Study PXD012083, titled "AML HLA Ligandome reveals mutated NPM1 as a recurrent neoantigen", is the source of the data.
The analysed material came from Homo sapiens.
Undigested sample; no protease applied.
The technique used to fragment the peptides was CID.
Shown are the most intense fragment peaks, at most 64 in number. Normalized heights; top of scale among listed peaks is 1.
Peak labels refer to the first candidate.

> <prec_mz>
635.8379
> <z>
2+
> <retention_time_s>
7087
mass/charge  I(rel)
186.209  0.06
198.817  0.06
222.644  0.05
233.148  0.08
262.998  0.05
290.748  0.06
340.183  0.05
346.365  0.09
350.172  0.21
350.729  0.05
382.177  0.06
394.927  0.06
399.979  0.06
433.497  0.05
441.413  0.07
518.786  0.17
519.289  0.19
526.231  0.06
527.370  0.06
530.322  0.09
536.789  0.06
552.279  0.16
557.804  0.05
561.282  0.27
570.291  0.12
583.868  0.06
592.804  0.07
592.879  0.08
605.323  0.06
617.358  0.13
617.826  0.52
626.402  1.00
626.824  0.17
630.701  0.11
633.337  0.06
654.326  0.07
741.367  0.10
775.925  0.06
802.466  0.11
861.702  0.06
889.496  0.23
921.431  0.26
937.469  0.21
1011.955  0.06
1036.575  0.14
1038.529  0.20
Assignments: 233.148 = y2 | 382.177 = b3 | 518.786 = y10(2+) | 519.289 = y10(2+) M+1 | 526.231 = b5 | 530.322 = y5 | 561.282 = b11-H2O(2+) | 570.291 = b11(2+) | 617.358 = y6 | 626.824 = precursor-H2O(2+) | 654.326 = b6 | 741.367 = b7 | 802.466 = y8 | 889.496 = y9 | 937.469 = b9 | 1036.575 = y10 | 1038.529 = b10
Possible sequences:
1) SFFSGKSPVTTL: 99%
PTMs: none | Theoretical neutral mass: 1269.6605 Da | Share of listed intensity explained: 40% | Bond coverage: 9 of 11 | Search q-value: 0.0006 | Residues the ladder does not order: S1-F2, P8-V9